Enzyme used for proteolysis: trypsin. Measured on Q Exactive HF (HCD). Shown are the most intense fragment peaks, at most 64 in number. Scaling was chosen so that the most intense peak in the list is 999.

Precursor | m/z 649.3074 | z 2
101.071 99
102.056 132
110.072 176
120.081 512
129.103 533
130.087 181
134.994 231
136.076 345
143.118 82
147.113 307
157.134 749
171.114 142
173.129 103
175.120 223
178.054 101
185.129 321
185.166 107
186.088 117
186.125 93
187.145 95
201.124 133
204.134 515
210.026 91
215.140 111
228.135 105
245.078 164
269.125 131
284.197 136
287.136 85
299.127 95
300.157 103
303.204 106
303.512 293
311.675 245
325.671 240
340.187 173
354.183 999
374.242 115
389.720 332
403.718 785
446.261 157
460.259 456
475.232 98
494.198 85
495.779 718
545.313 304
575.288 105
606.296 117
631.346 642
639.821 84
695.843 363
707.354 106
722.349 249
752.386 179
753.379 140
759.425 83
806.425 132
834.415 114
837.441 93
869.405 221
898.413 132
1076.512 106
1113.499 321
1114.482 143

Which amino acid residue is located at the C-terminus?
K = lysine.

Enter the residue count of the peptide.
11 residues long.

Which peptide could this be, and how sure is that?
AIDEFFNNAEK
Confidence: 0.99
Alternative assignments: none

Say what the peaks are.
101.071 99 ?
102.056 132 imm. E
110.072 176 ?
120.081 512 imm. F
129.103 533 y(1)-H2O+
130.087 181 y(1)-NH3+
134.994 231 ?
136.076 345 ?
143.118 82 ?
147.113 307 y(1)+
157.134 749 a(2)+
171.114 142 ?
173.129 103 ?
175.120 223 ?
178.054 101 ?
185.129 321 b(2)+
185.166 107 ?
186.088 117 ?
186.125 93 ?
187.145 95 ?
201.124 133 ?
204.134 515 ?
210.026 91 ?
215.140 111 ?
228.135 105 ?
245.078 164 ?
269.125 131 ?
284.197 136 ?
287.136 85 ?
299.127 95 ?
300.157 103 b(3)+
303.204 106 ?
303.512 293 ?
311.675 245 ?
325.671 240 ?
340.187 173 ?
354.183 999 ?
374.242 115 ?
389.720 332 ?
403.718 785 ?
446.261 157 ?
460.259 456 ?
475.232 98 ?
494.198 85 ?
495.779 718 ?
545.313 304 ?
575.288 105 y(5)+
606.296 117 ?
631.346 642 ?
639.821 84 ?
695.843 363 ?
707.354 106 ?
722.349 249 y(6)+
752.386 179 ?
753.379 140 ?
759.425 83 ?
806.425 132 ?
834.415 114 ?
837.441 93 ?
869.405 221 y(7)+
898.413 132 ?
1076.512 106 ?
1113.499 321 y(9)+
1114.482 143 ?

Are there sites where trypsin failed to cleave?
Count: 0.

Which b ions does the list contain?
b2 and b3.

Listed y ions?
y1, y5, y6, y7 and y9.

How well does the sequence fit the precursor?
Calculated m/z: 649.3066; error: +1.2 ppm.